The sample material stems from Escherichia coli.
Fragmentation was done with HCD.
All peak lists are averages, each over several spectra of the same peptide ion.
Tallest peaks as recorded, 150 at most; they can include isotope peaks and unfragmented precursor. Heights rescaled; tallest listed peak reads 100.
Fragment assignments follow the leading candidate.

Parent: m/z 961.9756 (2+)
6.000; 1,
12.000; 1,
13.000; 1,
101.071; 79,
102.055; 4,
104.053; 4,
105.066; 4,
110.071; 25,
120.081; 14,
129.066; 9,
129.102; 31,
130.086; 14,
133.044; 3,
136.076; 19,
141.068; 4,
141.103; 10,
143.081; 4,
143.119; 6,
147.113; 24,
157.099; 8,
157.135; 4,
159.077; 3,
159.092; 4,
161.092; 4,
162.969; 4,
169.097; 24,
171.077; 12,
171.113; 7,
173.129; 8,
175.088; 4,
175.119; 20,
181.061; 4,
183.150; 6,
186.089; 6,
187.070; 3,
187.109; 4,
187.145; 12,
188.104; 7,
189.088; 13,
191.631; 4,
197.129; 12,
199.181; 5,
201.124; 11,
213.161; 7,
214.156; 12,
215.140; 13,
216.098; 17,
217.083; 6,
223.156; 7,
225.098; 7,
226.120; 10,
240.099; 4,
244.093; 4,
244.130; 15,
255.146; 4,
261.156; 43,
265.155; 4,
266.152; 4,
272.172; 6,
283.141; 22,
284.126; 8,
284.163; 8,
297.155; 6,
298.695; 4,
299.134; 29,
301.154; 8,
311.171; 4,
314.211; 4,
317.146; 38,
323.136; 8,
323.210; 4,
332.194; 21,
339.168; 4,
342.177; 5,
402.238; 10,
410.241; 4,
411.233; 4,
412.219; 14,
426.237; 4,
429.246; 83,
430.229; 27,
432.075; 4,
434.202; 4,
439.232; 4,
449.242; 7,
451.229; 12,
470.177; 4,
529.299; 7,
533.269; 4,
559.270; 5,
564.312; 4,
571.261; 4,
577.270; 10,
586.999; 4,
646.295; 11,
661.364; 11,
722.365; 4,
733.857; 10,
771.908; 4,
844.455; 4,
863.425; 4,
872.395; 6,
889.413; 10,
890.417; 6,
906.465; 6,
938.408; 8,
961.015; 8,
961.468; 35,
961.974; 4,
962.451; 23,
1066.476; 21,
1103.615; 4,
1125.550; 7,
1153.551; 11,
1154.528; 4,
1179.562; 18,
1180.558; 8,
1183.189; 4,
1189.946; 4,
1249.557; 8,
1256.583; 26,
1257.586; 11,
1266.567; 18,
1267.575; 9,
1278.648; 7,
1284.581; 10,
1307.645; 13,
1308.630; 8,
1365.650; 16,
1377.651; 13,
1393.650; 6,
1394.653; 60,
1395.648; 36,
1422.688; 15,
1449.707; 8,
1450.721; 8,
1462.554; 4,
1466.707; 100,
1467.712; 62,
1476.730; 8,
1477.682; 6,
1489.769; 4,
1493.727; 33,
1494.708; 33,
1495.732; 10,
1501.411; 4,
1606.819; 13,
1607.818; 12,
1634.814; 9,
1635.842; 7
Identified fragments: y1 169.097 | y2 283.141 | y4 451.229 | y5 564.312 | y6 661.364 | y8 906.465 | y9 1066.476 | y10 1179.562 | y11 1307.645 | y12 1394.653 | y13 1493.727 | y14 1606.819 | b2 189.088 | b3 317.146 | b4 430.229 | b5 529.299 | y4-NH3 434.202 | y8-NH3 889.413 | y12-NH3 1377.651 | y13-NH3 1476.730 | b2-H2O 171.077 | b3-H2O 299.134 | b4-H2O 412.219 | a2 161.092 | a4 402.238 | prec 2+ 961.974 | internal MPIP 439.232 | Q immonium 101.071 | M immonium 104.053 | C(cam) immonium 133.044 | y8-NH3 13C 890.417 | y10 13C 1180.558 | y11 13C 1308.630 | y12 13C 1395.648 | y13 13C 1494.708 | y13 13C2 1495.732 | y14 13C 1607.818
Call: TSQLVSQIC(cam)NMPIPANK and a sodium ion in place of a proton (+21.982 Da), position not fixed by the fragments 0.99
Organism: Escherichia coli